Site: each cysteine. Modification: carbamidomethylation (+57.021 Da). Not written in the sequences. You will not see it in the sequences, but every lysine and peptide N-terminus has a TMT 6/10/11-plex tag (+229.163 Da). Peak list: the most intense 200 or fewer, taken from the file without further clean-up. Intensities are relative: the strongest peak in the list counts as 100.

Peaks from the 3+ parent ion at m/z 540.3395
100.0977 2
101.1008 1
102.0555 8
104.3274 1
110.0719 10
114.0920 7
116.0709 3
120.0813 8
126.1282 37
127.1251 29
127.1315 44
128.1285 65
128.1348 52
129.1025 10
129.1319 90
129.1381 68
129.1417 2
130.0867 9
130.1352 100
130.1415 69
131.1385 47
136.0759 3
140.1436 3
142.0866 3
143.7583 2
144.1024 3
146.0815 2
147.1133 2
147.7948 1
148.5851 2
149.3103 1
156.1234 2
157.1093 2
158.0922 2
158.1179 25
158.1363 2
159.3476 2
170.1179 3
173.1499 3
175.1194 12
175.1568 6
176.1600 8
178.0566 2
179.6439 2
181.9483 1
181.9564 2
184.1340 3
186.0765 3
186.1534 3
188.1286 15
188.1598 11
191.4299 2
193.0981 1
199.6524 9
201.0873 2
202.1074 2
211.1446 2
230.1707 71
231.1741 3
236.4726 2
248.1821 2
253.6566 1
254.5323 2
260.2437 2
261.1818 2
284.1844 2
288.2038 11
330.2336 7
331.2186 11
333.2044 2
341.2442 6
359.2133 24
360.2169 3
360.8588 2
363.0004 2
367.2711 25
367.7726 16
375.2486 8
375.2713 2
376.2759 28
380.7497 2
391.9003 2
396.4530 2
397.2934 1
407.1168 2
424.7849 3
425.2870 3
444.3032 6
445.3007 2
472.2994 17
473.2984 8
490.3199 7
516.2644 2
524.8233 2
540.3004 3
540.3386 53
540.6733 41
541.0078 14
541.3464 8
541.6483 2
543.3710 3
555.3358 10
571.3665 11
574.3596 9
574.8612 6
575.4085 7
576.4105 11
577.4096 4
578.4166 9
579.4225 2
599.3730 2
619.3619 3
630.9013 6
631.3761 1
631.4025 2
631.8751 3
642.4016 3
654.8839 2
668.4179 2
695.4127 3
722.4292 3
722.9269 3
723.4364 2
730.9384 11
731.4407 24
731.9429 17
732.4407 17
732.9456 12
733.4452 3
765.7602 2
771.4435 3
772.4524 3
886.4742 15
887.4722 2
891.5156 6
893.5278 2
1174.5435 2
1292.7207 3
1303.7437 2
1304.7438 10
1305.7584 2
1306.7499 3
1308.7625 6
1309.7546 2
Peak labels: 376.2759 = y1 +K; 367.2711 = y2^2+ +K; 424.7849 = y3^2+ +D; 524.8233 = y5^2+ +AE; 574.3596 = y6^2+ +V; 630.9013 = y7^2+ +L; 359.2133 = b1 +E; 472.2994 = b2 +L; 571.3665 = b3 +V; 642.4016 = b4 +A; 771.4435 = b5 +E; 886.4742 = b6 +D; 331.2186 = a1; 444.3032 = a2; 543.3710 = a3; 540.3386 = prec^3+; 102.0555 = imm. E; 230.1707 = cleaved tag; 126.1282 = tag reporter; 127.1251 = tag reporter; 127.1315 = tag reporter; 128.1285 = tag reporter; 128.1348 = tag reporter; 129.1319 = tag reporter; 129.1381 = tag reporter; 129.1417 = tag reporter; 130.1352 = tag reporter; 130.1415 = tag reporter; 131.1385 = tag reporter; 231.1741 = cleaved tag isotope; 360.2169 = b1 isotope; 367.7726 = y2^2+ isotope; 425.2870 = y3^2+ isotope; 473.2984 = b2 isotope; 540.6733 = prec^3+ isotope; 541.0078 = prec^3+ 2nd isotope; 541.3464 = prec^3+ 3rd isotope; 574.8612 = y6^2+ isotope; 631.4025 = y7^2+ isotope; 772.4524 = b5 isotope; 887.4722 = b6 isotope
Proposed peptide: ELVAEDKK, probability 99%
Mods: only the fixed ones | Elemental formula: C64[13C]12H130N13[15N]3O21 | Calculated monoisotopic mass: 1617.9910 Da | Share of listed intensity explained: 68% | Cleavages seen: 7 of 7 | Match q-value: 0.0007 | Protein: Mixed lineage kinase domain-like protein (Mlkl, Q9D2Y4) | Protein's organism: Mus musculus | Observed mass: 1617.997 Da | Order not shown by the fragments: none

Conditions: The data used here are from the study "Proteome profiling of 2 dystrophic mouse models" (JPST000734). Sample species: Mus musculus. Recorded for this sample: strain: C57BL/6 background; material: tibialis anterior muscle; health: mixed: healthy and Duchenne muscular dystrophy models; time: 80 weeks of age; multiplexed genotypes: wild type, mdx, mdx52 (3 mice each); fraction: IEF fraction 60. The digest was prepared with trypsin. Instrument and fragmentation method: Q Exactive, HCD.